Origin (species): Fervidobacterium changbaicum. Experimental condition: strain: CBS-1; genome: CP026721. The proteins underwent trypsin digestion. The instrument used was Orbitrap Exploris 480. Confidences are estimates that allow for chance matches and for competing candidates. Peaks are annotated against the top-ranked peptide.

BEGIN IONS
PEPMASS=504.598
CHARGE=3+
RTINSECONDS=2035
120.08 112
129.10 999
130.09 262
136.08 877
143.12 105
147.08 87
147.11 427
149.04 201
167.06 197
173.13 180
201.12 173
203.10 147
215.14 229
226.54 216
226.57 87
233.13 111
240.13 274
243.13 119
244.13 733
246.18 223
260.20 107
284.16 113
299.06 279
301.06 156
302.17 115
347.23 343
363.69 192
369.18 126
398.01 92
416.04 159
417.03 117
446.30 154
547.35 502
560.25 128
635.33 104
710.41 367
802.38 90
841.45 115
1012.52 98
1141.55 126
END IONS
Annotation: y1 +K at 147.11; y2 +V at 246.18; y3 +T at 347.23; y4 +V at 446.30; y5 +T at 547.35; y6 +Y at 710.41; y7 +M at 841.45; y9 +GN at 1012.52; y10 +E at 1141.55; y11++ +K at 635.33; b2 +IE at 243.13; b7 at 802.38; y1-H2O at 129.10; y1-NH3 at 130.09; a2 at 215.14; int TV-CO at 173.13; int TV at 201.12; int TVT-H2O at 284.16; int TVT at 302.17; Imm-Y at 136.08
Call: IEKEGNMYTVTVK
Estimated probability: 0.99
Alternatives: n/a
Bond coverage: 10 of 12; Source protein: ABC transporter substrate-binding protein (CBS1_04840, A0ABX5QRL8); Protein's organism: Fervidobacterium changbaicum; Stretches of unproven order: I1-E2, G5-N6